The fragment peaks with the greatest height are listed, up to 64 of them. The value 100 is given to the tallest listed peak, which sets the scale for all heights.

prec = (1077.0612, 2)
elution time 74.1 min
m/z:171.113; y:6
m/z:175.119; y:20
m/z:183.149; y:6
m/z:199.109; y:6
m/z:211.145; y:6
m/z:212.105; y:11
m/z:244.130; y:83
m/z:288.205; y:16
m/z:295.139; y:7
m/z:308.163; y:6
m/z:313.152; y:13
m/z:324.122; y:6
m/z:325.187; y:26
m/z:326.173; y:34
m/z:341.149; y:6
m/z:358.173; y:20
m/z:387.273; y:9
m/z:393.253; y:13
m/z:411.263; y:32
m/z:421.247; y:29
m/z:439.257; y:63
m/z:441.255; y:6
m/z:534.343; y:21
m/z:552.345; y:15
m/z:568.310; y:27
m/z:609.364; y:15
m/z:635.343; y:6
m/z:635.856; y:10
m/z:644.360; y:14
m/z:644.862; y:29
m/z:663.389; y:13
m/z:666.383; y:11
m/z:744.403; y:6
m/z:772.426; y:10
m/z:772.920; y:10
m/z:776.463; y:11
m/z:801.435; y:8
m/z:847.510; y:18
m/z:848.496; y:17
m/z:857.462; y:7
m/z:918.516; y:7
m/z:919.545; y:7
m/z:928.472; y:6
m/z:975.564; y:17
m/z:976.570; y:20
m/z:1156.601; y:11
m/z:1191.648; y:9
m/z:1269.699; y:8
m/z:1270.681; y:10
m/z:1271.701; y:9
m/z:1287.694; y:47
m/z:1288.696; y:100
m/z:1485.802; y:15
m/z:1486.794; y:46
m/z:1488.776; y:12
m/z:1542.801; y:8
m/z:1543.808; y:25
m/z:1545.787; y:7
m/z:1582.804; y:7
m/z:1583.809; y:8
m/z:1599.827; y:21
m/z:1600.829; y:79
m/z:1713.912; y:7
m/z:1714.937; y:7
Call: GPVVLAEDFLDIMGQPINPQ
Certainty: 0.85
Alternative assignments: none
Elemental formula: C97H153N23O30S
Precursor mass error: +9.5 ppm
Intensity explained: 14%
Backbone bonds with an ion: 6 of 19
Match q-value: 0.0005
From protein: V-type proton ATPase subunit B, brain isoform (ATP6V1B2, P21281)
Location: 142-161
Taxon: Homo sapiens
Precursor neutral mass: 2152.108 Da
Peptide ends: one end was not made by the enzyme
Fragment matches:
* 244.130 = y2
* 568.310 = y5
* 358.173 = y3
* 666.383 = b7
* 1156.601 = b11
* 341.149 = y3-NH3
* 928.472 = b9

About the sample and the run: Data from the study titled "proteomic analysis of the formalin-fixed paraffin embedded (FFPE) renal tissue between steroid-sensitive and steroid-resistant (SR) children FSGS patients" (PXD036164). Species: Homo sapiens. Conditions of this sample: material: kidney biopsy, formalin-fixed paraffin-embedded; clinical group: focal segmental glomerulosclerosis (children). Proteins were proteolysed with trypsin. Which instrument and fragmentation? Q Exactive HF and HCD.